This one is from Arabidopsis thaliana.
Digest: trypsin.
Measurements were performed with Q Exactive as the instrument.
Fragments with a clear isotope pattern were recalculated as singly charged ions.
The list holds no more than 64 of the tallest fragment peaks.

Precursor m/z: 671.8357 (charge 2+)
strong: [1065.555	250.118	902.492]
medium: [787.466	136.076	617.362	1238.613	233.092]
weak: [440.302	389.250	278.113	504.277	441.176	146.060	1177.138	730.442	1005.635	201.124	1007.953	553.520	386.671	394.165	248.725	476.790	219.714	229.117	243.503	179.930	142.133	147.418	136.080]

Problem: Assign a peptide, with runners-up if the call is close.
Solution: NYYDGLIDITR - 0.99

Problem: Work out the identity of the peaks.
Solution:
389.250 y3 +ITR
504.277 y4 +D
617.362 y5 +I
730.442 y6 +L
787.466 y7 +G
902.492 y8 +D
1065.555 y9 +Y
278.113 b2 +NY
441.176 b3 +Y
250.118 a2
201.124 internal-ID-28
229.117 internal-ID
136.076 imm. Y